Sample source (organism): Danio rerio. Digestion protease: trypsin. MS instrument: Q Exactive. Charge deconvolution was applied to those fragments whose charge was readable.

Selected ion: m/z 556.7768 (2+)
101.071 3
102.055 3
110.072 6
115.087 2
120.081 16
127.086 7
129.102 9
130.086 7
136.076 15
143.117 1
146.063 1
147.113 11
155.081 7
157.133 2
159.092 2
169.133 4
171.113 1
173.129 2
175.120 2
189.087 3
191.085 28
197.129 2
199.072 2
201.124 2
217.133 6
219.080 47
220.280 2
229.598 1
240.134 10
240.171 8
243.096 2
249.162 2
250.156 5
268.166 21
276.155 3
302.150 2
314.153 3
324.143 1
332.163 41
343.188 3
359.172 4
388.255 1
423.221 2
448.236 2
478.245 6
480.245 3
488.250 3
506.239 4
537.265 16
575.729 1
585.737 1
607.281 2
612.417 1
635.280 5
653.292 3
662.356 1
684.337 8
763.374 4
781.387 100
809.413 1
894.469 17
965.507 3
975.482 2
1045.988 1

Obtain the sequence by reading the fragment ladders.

Precursor: m/z 556.7768; charge: 2+; neutral mass: 1111.539 Da.

Starting from water plus a proton (19.018), the y series reads from the C-terminus:
y1 147.113: +128.095 = K
y2 276.155: +129.042 = E
y3 423.221: +147.066 = F
y4 480.245: +57.024 = G
y5 537.265: +57.020 = G
y6 684.337: +147.072 = F
y7 781.387: +97.050 = P
y8 894.469: +113.082 = L/I
y9 965.507: +71.038 = A
What is left from the last y ion to MH+: 147.04 = M(+15.99)

b ions: N-terminus first, starting mass one proton (1.007):
b2 219.080: +218.073 = a gap consistent with A + M(+15.99), or M + S
b3 332.163: +113.083 = L/I

This spectrum was matched to M[+15.9949]ALPFGGFEK, which has a computed mass of 1111.537 Da. Telling L from I takes more than these masses.

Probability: 99%
Marked peaks: immonium E = 102.055; immonium F = 120.081; y1-H2O = 129.102; y1-NH3 = 130.086; y1 = 147.113; b2-CH4SO = 155.081; a2 = 191.085; b2 = 219.080; b3-CH4SO = 268.166; y2 = 276.155; int PFG = 302.150; b3-H2O = 314.153; b3 = 332.163; int PFGG = 359.172; y3 = 423.221; y4 = 480.245; int PFGGF = 506.239; y5 = 537.265; int PFGGFE = 635.280; y6 = 684.337; y7-H2O = 763.374; y7 = 781.387; y8 = 894.469; y9 = 965.507